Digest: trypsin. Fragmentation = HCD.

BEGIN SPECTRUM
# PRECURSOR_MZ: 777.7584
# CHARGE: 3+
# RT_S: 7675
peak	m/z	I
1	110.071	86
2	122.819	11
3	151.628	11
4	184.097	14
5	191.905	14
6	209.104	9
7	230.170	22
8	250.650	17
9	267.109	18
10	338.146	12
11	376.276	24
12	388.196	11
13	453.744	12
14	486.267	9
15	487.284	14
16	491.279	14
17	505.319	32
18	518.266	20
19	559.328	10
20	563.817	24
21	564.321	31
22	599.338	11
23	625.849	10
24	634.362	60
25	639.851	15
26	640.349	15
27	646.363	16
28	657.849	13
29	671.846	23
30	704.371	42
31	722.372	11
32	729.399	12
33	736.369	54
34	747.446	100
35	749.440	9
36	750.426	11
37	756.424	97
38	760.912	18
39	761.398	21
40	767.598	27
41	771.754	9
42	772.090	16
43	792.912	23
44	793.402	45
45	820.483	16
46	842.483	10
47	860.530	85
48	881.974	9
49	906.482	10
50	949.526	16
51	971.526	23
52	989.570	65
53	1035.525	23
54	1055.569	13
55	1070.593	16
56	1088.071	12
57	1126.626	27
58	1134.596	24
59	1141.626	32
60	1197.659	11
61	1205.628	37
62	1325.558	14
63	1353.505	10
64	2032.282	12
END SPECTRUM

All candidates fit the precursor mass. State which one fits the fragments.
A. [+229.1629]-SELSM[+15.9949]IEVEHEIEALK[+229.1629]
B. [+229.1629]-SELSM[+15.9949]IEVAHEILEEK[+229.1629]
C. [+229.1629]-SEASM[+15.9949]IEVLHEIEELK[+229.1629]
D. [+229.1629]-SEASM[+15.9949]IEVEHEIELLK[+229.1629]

Option: B; peptide: [+229.1629]-SELSM[+15.9949]IEVAHEILEEK[+229.1629]. Number of matched b and y ions: 9 for A, 20 for B, 10 for C and 1 for D.

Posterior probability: 99%
Marked peaks:
376.28,y1
505.32,y2
634.36,y3
747.45,y4
860.53,y5
989.57,y6
1126.63,y7
563.82,y7²⁺
1197.66,y8
599.34,y8²⁺
559.33,b3
646.36,b4
793.40,b5
906.48,b6
1035.53,b7
1134.60,b8
1205.63,b9
671.85,b10²⁺
736.37,b11²⁺
792.91,b12²⁺
729.40,b5-CH4SO
842.48,b6-CH4SO
971.53,b7-CH4SO
1070.59,b8-CH4SO
1141.63,b9-CH4SO
756.42,parent-CH4SO³⁺
771.75,parent-H2O³⁺
209.10,internal AH
267.11,internal HE
338.15,internal AHE
110.07,imm. H
230.17,whole tag
564.32,y7²⁺ 13C
772.09,parent-H2O³⁺ 13C